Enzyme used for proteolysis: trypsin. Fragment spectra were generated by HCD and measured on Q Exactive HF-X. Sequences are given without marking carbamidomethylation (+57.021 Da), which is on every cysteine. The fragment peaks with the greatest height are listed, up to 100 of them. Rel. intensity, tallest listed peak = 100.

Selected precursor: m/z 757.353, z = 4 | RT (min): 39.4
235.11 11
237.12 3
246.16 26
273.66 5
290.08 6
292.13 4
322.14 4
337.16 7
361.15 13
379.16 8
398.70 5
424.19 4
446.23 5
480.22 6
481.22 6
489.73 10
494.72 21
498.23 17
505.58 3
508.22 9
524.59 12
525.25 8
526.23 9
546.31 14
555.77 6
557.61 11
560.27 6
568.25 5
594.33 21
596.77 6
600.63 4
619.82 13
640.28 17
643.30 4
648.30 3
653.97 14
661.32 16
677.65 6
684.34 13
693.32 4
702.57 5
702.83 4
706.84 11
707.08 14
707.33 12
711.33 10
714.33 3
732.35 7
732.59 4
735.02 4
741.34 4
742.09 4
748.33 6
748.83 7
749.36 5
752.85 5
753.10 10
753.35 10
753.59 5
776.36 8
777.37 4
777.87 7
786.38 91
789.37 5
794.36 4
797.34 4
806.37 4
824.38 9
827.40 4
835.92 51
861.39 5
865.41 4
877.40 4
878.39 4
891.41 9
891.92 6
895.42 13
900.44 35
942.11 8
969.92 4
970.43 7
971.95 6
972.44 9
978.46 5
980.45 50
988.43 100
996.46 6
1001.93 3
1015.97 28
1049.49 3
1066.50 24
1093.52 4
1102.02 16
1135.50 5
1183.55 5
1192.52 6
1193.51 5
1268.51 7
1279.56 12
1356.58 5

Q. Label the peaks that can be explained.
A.
546.31	y4
273.66	y4^2
555.77	y9^2
619.82	y10^2 +K
684.34	y11^2 +E
505.58	y12^3 +F
786.38	y13^2 +G
524.59	y13^3
835.92	y14^2 +V
557.61	y14^3
900.44	y15^2 +E
600.63	y15^3
980.45	y16^2 +C
653.97	y16^3
1015.97	y17^2 +A
677.65	y17^3
1066.50	y18^2 +T
711.33	y18^3
1102.02	y19^2 +A
735.02	y19^3
942.11	y24^3
446.23	b4
560.27	b5 +N
661.32	b6 +T
824.38	b7 +Y
895.42	b8 +A
996.46	b9 +T
1356.58	b12 +ACE
749.36	y12-NH3^2
777.87	y13-NH3^2
827.40	y14-NH3^2
891.92	y15-NH3^2
971.95	y16-NH3^2
643.30	b6-H2O
806.37	b7-H2O
877.40	b8-H2O
878.39	b8-NH3
978.46	b9-H2O
489.73	b9-H2O^2
1049.49	b10-H2O
525.25	b10-H2O^2
748.33	b14-NH3^2
752.85	parent-H2O^4
753.10	parent-NH3^4
290.08	int(CE)
748.83	b14-NH3^2 iso1
753.35	parent-NH3^4 iso1
753.59	parent-NH3^4 iso2

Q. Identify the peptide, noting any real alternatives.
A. TTKDNTYATACEVGFEKYNTADRTNR - 0.99
Probably mixed in: SFSGFPDDDGKDAR [z=2] - b2 235.11, y2 246.16, b3 322.14, b4 379.16, b5 526.23, y7 776.36, y9 988.43, y10 1135.50, y11 1192.52, b12 1268.51, y12 1279.56